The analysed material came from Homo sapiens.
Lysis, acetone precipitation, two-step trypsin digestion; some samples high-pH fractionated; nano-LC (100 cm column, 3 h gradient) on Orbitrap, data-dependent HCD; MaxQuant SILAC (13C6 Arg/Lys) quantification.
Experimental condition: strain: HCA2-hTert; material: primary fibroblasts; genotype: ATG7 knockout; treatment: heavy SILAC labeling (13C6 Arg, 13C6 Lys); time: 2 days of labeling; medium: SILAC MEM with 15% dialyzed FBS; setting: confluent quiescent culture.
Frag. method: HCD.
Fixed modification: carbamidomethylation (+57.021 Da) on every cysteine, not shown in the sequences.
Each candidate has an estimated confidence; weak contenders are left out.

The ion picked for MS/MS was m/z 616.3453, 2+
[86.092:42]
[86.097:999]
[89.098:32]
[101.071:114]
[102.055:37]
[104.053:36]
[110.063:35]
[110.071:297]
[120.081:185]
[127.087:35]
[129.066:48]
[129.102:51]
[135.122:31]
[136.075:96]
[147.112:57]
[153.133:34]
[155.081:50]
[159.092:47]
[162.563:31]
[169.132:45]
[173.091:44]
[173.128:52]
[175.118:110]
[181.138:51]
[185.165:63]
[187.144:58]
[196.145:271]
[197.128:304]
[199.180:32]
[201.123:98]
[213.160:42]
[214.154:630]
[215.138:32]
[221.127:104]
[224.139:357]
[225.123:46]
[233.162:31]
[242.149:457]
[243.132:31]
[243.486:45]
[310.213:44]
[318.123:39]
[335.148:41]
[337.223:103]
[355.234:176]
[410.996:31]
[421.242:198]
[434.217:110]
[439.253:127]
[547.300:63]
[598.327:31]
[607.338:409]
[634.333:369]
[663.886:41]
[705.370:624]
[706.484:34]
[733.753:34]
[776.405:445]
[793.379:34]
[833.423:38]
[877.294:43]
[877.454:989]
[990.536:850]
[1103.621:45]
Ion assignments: {"y1": 175.12, "y2": 335.15, "y3": 434.22, "y4": 547.30, "y5": 634.33, "y6": 705.37, "y7": 776.41, "y8": 877.45, "y9": 990.54, "y10": 1103.62, "b2": 242.15, "b3": 355.23, "y2-NH3": 318.12, "b2-H2O": 224.14, "b2-NH3": 225.12, "b3-H2O": 337.22, "b4-NH3": 439.25, "a1": 101.07, "a2": 214.15, "p-H2O++": 607.34, "int. TA-H2O": 155.08, "int. TA": 173.09, "int. SL-CO": 173.13, "int. LV-CO": 185.17, "int. IT-CO": 187.14, "int. IT-H2O": 197.13, "int. SL": 201.12, "int. LV": 213.16, "int. IT": 215.14, "L/I immonium": 86.10}
Peptide call: QLITAASLVCR
Assignment confidence: very high, 99%
Other contenders: none close
Elemental formula: C52H94N16O16S
Precursor mass error: +0.5 ppm
Explained intensity: 78%
Cleavages seen: 10 of 10
From protein: RuvB-like 2 (RUVBL2, Q9Y230)
Organism: Homo sapiens
Neutral mass: 1230.676 Da
Order not fixed by the main ion series: none